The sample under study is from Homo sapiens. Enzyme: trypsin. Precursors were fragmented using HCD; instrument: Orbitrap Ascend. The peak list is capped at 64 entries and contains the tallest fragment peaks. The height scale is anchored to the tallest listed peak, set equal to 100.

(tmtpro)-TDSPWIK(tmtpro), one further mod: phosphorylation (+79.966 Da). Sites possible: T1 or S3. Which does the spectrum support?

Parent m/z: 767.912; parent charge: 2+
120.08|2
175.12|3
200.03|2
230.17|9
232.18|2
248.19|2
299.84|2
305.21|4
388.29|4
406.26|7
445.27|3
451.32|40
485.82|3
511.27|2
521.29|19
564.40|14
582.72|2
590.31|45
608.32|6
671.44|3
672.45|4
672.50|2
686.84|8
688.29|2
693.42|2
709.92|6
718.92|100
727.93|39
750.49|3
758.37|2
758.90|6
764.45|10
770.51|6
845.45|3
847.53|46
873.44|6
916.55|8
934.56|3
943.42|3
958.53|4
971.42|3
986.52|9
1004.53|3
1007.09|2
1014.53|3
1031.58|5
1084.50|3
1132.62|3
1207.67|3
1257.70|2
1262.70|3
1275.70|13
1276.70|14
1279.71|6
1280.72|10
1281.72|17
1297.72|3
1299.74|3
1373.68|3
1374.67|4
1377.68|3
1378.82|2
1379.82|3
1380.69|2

The site that agrees with b1 at 406.26, b2 at 521.29 and y5 at 1014.53 is S3 and not T1. The peptide is (tmtpro)-TDS(ph)PWIK(tmtpro), with the modification on S3.

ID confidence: 99%
Peak identities:
y1	451.32
y2	564.40
y3	750.49
y4	847.53
y5	1014.53
b1	406.26
b2	521.29
b3	688.29
b5	971.42
b6	1084.50
y5-98	916.55
y6-98	1031.58
b3-98	590.31
b5-98	873.44
b6-98	986.52
a5	943.42
precursor-98^2+	718.92
precursor-18^2+	758.90
tag ion	305.21